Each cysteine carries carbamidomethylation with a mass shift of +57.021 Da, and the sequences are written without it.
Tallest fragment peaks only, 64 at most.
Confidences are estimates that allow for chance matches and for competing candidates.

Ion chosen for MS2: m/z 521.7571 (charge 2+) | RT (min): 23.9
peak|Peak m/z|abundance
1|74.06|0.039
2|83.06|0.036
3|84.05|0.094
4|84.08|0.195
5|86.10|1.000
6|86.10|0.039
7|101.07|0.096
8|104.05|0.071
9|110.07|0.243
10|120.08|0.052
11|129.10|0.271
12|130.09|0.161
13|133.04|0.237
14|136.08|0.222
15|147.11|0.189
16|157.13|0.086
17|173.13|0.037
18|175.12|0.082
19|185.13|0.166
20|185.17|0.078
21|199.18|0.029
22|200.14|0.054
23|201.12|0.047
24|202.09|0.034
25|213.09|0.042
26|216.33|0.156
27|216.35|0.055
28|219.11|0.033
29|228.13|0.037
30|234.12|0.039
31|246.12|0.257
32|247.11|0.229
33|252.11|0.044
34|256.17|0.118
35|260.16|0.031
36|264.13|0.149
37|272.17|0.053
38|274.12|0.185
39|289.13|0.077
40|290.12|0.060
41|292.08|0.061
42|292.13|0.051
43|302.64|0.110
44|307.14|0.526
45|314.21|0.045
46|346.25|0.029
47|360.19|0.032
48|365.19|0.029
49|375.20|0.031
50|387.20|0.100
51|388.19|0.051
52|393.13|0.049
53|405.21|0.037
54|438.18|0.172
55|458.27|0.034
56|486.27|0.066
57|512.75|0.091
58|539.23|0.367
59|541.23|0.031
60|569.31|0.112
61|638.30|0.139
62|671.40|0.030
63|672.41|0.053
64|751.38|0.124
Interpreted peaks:
74.06	Imm-T
84.05	Imm-Q-NH3
84.08	Imm-K-NH3
86.10	Imm-L/I
101.07	a1
104.05	Imm-M
129.10	y1-H2O
130.09	y1-NH3
133.04	Imm-C(cam)
136.08	Imm-Y
147.11	y1
173.13	internal VT-CO
201.12	internal VT
264.13	a2
274.12	b2-H2O
289.13	y2-H2O
290.12	y2-NH3
292.08	internal MC
292.13	b2
307.14	y2
314.21	internal LVT
387.20	b3-H2O
388.19	b3-NH3
393.13	internal TMC
405.21	b3
438.18	y3
486.27	b4-H2O
512.75	prec-H2O++
539.23	y4
638.30	y5
751.38	y6
ID: QYLVTMCK
Match confidence: almost certain
Formula: C45H75N11O13S2
Precursor error: +0.9 ppm
Cleavages seen: 6 of 7
Protein match: Citrate lyase subunit beta protein (A0A068Y3V7)
Residues: 241-248
Species: Echinococcus multilocularis
Neutral mass: 1041.500 Da

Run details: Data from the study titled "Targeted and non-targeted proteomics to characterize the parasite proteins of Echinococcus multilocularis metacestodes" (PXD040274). The analysed material came from Echinococcus multilocularis. The sample: material: metacestode vesicle tissue; method: nanoLC C18, Q Exactive, data-dependent label-free. Enzyme used for proteolysis: trypsin. Note that fragmentation was by HCD.